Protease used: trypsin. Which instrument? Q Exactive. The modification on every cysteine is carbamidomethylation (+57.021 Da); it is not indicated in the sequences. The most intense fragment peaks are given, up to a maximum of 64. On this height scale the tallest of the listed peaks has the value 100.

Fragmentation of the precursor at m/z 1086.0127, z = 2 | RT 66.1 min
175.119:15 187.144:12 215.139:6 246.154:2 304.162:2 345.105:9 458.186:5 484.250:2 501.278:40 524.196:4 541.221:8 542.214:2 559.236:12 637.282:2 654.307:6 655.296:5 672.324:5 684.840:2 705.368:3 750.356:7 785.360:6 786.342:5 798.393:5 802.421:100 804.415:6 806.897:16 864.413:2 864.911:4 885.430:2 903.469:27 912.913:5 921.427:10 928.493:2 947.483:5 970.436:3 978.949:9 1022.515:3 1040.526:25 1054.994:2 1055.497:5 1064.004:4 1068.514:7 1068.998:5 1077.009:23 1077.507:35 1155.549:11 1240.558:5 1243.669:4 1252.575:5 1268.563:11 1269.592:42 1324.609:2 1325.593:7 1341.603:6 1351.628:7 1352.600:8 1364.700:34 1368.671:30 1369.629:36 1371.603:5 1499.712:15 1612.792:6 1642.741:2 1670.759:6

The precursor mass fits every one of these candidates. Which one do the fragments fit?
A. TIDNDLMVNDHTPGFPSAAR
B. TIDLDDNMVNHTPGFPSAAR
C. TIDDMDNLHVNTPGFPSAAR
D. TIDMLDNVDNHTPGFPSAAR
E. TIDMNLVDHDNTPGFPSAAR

A, that is, TIDNDLMVNDHTPGFPSAAR.

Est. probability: 99%
Peaks accounted for: 175.12 = y1; 187.14 = a2; 215.14 = b2; 246.15 = y2; 345.11 = int DND; 458.19 = int IDND; 484.25 = y5-NH3; 501.28 = y5; 541.22 = b5-H2O; 542.21 = b5-NH3; 559.24 = b5; 654.31 = b6-H2O; 655.30 = b6-NH3; 672.32 = b6; 684.84 = y13++; 705.37 = y7; 750.36 = y14++; 785.36 = b7-H2O; 786.34 = b7-NH3; 798.39 = y15-NH3++; 802.42 = y8; 806.90 = y15++; 864.41 = y16++; 864.91 = y16++ M+1; 903.47 = y9; 912.91 = y17-NH3++; 921.43 = y17++; 970.44 = y18-NH3++; 978.95 = y18++; 1022.52 = y10-H2O; 1040.53 = y10; 1077.01 = prec-H2O++; 1077.51 = prec-NH3++; 1155.55 = y11; 1240.56 = a11; 1252.58 = y12-NH3; 1268.56 = b11; 1269.59 = y12; 1351.63 = y13-NH3; 1368.67 = y13; 1499.71 = y14; 1612.79 = y15; 1670.76 = b15